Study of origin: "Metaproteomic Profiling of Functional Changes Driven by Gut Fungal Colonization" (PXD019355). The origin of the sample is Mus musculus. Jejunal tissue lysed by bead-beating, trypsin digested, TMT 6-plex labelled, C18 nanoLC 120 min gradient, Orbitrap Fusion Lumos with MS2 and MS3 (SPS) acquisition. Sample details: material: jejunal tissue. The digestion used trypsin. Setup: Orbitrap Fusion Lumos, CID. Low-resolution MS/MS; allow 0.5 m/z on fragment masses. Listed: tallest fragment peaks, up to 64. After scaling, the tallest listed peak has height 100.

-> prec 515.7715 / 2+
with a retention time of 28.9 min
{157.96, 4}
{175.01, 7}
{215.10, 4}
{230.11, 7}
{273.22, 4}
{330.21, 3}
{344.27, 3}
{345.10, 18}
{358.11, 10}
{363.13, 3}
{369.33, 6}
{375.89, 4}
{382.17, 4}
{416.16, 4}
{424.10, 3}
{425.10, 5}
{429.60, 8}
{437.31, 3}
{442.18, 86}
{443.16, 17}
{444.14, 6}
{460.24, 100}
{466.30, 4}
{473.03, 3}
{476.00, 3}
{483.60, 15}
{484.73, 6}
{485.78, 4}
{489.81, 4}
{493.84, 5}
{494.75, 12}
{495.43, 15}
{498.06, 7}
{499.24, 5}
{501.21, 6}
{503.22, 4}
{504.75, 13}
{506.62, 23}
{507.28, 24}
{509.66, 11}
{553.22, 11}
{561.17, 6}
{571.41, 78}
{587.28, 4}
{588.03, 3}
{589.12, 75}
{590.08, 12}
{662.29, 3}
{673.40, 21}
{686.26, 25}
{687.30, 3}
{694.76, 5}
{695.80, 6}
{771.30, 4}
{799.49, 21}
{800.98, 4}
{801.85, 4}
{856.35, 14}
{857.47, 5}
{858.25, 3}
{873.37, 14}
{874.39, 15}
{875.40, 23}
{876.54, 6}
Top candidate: (+229.16)-DDEPLGR
Estimated confidence: secure, 99%
Modified residues: a TMT 6/10/11-plex tag on the N-terminus
Elemental formula: C40[13C]4H72N11[15N]O16
Error: -0.9 ppm
Explained intensity: 58%
From protein: Peptidyl-prolyl cis-trans isomerase A (Ppia, P17742)
Location: 13-19
Protein's organism: Mus musculus
Termini: one end was not made by the enzyme
Order taken from the database: D1-D2, P4-G6
Peak annotations: 460.24 b2, 442.18 y4, 571.41 y5, 589.12 b3, 686.26 y6 or b4, 506.62 p-H2O++, 345.10 y3 or b1, 443.16 y4 isotope, 856.35 b6, 590.08 b3 isotope, 553.22 y5-H2O, 175.01 y1, 561.17 a3, 857.47 b6 isotope, 215.10 y2-NH3, 771.30 a5